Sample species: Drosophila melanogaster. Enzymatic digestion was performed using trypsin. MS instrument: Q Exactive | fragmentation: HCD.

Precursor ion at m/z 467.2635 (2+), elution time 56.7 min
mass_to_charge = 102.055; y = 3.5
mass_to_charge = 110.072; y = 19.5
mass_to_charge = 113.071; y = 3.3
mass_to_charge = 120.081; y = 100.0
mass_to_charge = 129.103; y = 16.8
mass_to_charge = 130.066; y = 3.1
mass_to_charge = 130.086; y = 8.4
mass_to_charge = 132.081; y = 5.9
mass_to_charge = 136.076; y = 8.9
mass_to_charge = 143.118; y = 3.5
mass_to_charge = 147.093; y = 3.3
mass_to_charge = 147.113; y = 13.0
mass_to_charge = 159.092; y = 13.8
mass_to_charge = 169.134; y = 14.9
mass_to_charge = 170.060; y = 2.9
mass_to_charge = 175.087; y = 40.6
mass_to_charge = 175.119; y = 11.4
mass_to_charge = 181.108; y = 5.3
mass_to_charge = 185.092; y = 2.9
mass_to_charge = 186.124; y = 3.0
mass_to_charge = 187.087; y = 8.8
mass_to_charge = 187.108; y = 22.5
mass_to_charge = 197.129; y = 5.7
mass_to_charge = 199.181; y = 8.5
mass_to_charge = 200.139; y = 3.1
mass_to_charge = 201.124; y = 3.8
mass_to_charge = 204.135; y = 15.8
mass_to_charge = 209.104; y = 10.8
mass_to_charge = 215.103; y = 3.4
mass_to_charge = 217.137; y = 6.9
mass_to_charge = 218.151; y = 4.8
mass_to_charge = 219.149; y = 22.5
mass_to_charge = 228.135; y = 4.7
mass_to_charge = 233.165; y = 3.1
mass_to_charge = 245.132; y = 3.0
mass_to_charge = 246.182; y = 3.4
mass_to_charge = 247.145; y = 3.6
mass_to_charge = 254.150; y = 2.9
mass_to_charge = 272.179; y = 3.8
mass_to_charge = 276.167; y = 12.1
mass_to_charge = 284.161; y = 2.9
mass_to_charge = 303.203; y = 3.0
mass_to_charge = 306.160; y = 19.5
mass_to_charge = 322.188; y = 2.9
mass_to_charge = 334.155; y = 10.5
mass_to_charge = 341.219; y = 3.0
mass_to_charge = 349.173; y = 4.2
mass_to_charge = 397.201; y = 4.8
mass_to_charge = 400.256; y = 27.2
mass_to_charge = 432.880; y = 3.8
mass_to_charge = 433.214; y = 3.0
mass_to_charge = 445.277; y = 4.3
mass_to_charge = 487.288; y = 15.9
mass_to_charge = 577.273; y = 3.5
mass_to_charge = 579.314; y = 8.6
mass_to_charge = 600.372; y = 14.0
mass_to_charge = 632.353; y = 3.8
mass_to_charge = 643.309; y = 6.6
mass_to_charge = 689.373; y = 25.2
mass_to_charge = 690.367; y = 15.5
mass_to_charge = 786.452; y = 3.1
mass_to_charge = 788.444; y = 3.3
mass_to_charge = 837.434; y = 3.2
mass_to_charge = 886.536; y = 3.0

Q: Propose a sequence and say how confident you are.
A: FWISPVGK [0.99]

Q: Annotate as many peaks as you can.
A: 147.113 is y1, 204.135 is y2, 303.203 is y3, 400.256 is y4, 487.288 is y5, 600.372 is y6, 786.452 is y7, 334.155 is b2, 129.103 is y1-H2O, 130.086 is y1-NH3, 186.124 is y2-H2O, 187.108 is y2-NH3, 306.160 is a2, 169.134 is internal PV-CO, 185.092 is internal SP, 197.129 is internal PV, 201.124 is internal IS, 254.150 is internal PVG, 284.161 is internal SPV, 120.081 is imm. F, 159.092 is imm. W

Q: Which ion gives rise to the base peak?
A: mz=120.081; ion=imm. F; description=the immonium ion of phenylalanine

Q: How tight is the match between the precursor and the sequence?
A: The error is +0.5 ppm, given a calculated m/z of 467.2633.